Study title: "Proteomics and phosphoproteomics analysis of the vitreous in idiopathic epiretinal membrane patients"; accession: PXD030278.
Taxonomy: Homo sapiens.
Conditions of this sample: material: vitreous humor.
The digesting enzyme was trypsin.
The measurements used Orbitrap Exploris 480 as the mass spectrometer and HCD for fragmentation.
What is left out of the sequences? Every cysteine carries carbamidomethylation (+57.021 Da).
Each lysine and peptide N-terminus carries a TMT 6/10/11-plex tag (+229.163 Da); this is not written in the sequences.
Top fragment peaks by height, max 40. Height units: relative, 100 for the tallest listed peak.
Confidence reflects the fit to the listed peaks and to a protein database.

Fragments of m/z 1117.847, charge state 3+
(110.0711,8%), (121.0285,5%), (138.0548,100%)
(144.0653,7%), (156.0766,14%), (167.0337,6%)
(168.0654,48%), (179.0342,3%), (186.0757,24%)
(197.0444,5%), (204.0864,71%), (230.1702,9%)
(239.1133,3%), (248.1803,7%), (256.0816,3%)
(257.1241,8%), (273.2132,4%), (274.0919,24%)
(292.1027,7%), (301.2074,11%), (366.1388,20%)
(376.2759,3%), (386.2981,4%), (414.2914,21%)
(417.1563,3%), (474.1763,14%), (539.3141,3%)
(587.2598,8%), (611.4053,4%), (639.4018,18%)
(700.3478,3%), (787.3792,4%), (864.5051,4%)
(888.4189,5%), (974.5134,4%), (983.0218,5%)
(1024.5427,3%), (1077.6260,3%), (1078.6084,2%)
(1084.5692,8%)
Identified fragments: y1+ +H (156.0766); y2+ +T (257.1241); y3+ +C (417.1563); y4+ +G (474.1763); y5+ +L (587.2598); y6+ +L (700.3478); y7+ +S (787.3792); y8+ +T (888.4189); b1+ +A (301.2074); b2+ +L (414.2914); b4+ +PQ (639.4018); b8+ (1077.6260); y2-H2O+ (239.1133); a1+ (273.2132); a2+ (386.2981); a4+ (611.4053); ox HexNAc fragment (138.0548); ox HexNAc fragment (144.0653); ox HexNAc-2H2O (168.0654); ox HexNAc-H2O (186.0757); ox HexNAc (204.0864); ox NeuAc-H2O (274.0919); ox NeuAc (292.1027); ox HexHexNAc (366.1388); Y0++ (983.0218); Y1++ (1084.5692); H immonium (110.0711); intact tag (230.1702)
Call: ALPQPQN[+1386.4920]VTSLLGCTH
Probability correct: 90%
Mods: an N-glycan of composition HexNAc3Hex3NeuAc1 on N7; Cleavages seen: 11 of 15; Observed mass: 3350.519 Da; Order not shown by the fragments: P3-Q4, P5-V8